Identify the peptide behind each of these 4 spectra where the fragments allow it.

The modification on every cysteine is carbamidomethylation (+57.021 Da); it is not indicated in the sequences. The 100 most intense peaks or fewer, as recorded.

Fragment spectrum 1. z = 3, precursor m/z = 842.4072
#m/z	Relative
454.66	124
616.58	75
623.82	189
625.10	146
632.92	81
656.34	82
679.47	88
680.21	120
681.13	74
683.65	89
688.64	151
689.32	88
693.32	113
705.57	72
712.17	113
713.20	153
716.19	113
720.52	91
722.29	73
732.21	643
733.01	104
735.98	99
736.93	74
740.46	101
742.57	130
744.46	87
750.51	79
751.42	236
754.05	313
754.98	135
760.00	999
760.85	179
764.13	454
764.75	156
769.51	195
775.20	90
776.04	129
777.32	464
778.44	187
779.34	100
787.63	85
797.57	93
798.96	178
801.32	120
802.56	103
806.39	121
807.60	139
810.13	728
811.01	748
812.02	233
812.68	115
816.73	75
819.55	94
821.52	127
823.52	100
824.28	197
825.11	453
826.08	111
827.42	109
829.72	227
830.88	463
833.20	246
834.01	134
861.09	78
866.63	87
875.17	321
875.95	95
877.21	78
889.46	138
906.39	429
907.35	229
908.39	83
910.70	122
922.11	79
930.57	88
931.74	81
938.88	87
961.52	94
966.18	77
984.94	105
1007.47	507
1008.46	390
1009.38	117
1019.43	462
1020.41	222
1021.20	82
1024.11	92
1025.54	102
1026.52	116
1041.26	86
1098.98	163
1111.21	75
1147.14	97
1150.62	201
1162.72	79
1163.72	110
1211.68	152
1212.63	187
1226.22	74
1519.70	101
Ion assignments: y6+ 680.21, y7+ 777.32, y8+ 906.39, y9+ 1019.43, y14++ 760.00, b8++ 454.66, b9+ 1007.47, b14++ 754.05, b16++ 875.17, b13-H2O++ 679.47, y7+ isotope 778.44, y8+ isotope 907.35, b9+ isotope 1008.46, y9+ isotope 1020.41
Proposed peptide: HAPTMSWPVPGTLMIEPTESESK (fairly high)

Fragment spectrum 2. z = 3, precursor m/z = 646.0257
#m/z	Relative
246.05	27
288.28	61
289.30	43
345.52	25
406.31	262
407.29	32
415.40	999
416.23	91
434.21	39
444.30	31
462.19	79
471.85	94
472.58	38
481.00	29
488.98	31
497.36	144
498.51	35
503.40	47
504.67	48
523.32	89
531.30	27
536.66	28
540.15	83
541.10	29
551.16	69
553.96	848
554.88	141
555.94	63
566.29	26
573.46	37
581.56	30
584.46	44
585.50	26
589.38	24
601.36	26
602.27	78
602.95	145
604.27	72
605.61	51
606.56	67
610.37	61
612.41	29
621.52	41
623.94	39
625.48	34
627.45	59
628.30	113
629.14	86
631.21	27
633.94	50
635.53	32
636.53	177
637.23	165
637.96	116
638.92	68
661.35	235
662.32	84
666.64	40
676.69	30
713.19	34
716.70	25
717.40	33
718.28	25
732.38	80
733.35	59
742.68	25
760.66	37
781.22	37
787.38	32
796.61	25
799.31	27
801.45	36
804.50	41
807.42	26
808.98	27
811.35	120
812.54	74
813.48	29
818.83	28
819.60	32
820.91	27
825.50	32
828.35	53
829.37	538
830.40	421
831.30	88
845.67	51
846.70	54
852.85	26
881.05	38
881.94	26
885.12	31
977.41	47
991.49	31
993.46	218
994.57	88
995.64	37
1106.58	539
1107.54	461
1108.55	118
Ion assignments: y2+ 246.05, y5+ 604.27, y6+ 661.35, y7+ 732.38, y8+ 829.37, y8++ 415.40, y9++ 471.85, b8+ 825.50, b10+ 993.46, b10++ 497.36, b11+ 1106.58, b11++ 553.96, b13++ 637.96, y8-H2O+ 811.35, y6+ isotope 662.32, y8-H2O+ isotope 812.54, b10+ isotope 994.57, b11+ isotope 1107.54
Proposed peptide: AIFGLHVSPALPAGTWAAR at M+1 (high)

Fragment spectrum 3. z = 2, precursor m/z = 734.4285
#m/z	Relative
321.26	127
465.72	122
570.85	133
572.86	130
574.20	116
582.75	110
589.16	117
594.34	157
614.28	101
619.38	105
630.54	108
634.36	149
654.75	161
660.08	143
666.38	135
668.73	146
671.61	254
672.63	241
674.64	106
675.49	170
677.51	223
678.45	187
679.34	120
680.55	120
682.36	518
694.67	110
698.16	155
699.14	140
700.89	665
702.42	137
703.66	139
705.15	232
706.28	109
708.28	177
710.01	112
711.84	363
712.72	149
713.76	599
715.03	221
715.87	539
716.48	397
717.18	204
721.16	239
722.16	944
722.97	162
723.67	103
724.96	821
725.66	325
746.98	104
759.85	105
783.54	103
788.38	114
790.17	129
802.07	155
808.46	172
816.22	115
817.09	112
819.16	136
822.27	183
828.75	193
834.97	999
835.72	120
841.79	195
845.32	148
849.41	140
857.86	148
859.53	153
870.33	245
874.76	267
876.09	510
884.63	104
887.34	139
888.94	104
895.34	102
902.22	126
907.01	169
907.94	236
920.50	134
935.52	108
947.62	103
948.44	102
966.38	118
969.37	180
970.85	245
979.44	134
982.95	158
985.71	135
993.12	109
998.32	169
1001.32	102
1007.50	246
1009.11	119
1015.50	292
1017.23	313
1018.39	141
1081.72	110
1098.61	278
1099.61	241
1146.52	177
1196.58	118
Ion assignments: no ion series assigned
Proposed peptide: unknown

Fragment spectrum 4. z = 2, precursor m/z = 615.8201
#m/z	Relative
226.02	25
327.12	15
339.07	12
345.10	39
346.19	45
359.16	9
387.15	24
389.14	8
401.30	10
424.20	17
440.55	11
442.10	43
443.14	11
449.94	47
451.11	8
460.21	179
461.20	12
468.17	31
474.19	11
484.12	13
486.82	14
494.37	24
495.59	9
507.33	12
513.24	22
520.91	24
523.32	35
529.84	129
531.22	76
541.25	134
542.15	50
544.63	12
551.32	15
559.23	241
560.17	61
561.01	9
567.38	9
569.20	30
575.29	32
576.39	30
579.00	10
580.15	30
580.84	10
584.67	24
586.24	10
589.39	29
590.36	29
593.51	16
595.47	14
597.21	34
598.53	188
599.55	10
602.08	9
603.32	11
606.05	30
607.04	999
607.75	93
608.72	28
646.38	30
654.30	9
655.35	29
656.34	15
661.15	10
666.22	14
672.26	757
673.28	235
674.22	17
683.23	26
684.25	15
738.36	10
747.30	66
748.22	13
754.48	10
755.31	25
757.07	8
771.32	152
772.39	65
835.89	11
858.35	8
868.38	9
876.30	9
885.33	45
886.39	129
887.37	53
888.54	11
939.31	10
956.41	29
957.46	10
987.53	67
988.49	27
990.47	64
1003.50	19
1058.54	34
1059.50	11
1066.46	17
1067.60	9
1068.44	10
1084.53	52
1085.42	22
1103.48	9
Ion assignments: y3+ 346.19, y5+ 575.29, y6+ 672.26, y7+ 771.32, y8+ 886.39, y9+ 987.53, y9++ 494.37, y10+ 1058.54, y10++ 529.84, b4+ 345.10, b5+ 460.21, b6+ 559.23, b9+ 885.33, b10+ 956.41, b11+ 1084.53, y6-NH3+ 655.35, b3-H2O+ 226.02, b5-H2O+ 442.10, b6-H2O+ 541.25, a6+ 531.22, precursor-H2O++ 607.04, precursor-NH3++ 607.75, b5-H2O+ isotope 443.14, b5+ isotope 461.20, b6-H2O+ isotope 542.15, b6+ isotope 560.17, y6+ isotope 673.28, y7+ isotope 772.39, y8+ isotope 887.37, b10+ isotope 957.46, y9+ isotope 988.49, y10+ isotope 1059.50, b11+ isotope 1085.42
Proposed peptide: ATATDVPTQAQK (high)

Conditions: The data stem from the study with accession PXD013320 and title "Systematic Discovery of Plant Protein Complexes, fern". The sample was sourced from Ceratopteris richardii. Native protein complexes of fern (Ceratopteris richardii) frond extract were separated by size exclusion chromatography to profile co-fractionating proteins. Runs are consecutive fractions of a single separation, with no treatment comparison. The digesting enzyme was trypsin. These spectra were measured on Orbitrap Fusion. MS2 resolution: low (0.5 m/z tolerance).